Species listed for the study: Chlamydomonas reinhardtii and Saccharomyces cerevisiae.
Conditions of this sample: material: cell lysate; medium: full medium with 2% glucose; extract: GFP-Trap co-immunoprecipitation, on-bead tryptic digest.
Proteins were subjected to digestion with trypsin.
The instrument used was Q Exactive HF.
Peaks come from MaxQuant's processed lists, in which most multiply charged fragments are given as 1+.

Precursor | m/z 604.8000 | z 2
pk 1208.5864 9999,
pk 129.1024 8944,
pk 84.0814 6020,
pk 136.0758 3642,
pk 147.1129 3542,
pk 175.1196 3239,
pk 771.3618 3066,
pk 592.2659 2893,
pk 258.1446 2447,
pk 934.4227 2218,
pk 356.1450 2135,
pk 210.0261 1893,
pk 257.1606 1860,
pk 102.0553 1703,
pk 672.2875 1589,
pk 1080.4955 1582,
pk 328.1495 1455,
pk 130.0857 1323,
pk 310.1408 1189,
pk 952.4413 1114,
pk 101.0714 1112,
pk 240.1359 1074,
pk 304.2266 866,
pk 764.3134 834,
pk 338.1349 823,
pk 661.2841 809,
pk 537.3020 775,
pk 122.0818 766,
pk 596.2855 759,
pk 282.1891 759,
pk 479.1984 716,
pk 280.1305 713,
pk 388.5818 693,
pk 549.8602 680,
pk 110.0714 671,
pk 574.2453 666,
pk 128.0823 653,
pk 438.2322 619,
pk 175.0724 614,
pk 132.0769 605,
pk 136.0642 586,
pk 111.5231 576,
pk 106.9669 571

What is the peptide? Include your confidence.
{"KGANDGEVYQK": "secure, 99%"}

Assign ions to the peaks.
y1: 147.1129
y3: 438.2322
y4: 537.3020
y8: 952.4413
y10: 1080.4955
b3: 257.1606
b7: 672.2875
b8: 771.3618
b9: 934.4227
y1-18: 129.1024
y1-17: 130.0857
y2-17: 258.1446
b3-17: 240.1359
precursor-17^2: 596.2855
precursor: 1208.5864
immonium K-17: 84.0814
immonium Q: 101.0714
immonium E: 102.0553
immonium Y: 136.0758

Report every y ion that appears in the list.
y1, y3, y4, y8 and y10.

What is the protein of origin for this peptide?
Proteasome subunit alpha type-3 (PRE9, P23638, Saccharomyces cerevisiae), residues 218 to 228.

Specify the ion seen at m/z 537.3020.
You are looking at y4 at m/z 537.3020, which corresponds to the last 4 residues (VYQK), charge 1+.

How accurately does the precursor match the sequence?
Calculated m/z 604.7989 implies an error of +1.8 ppm.